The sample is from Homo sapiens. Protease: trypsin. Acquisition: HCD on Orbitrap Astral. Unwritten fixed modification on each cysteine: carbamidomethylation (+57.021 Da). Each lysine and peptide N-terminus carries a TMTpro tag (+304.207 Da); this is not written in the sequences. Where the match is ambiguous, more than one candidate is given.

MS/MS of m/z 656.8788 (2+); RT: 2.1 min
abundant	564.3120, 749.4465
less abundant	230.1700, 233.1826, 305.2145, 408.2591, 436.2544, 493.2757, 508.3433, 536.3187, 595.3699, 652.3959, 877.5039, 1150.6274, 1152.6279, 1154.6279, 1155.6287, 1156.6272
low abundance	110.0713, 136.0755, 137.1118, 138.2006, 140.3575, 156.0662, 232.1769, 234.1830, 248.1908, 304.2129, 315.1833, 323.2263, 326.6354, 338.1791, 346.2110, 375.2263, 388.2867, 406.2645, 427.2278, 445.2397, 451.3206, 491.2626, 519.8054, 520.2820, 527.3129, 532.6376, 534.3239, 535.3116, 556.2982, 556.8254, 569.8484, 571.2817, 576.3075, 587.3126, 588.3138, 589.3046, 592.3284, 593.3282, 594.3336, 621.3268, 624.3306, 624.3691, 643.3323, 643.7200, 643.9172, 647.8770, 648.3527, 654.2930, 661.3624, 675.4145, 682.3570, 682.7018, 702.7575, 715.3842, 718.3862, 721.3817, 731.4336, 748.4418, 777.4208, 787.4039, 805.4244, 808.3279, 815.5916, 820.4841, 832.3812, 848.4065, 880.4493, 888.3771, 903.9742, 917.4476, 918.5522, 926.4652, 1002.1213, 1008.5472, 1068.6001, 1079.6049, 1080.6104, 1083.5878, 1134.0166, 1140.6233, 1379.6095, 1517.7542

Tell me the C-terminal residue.
Lysine (K)

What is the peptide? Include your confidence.
1) MGPSGAGK [90%]

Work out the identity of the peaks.
436.2544 (b1), 493.2757 (b2), 305.2145 (tag ion), 508.3433 (y2), 877.5039 (y7), 408.2591 (a1), 451.3206 (y1), 820.4841 (y6), 777.4208 (a6), 805.4244 (b6), 787.4039 (b6-18), 647.8770 (prec-18^2)

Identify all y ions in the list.
y1, y2, y6 and y7.

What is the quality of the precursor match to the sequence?
Referenced to the computed m/z of 656.8806, the error is -2.7 ppm.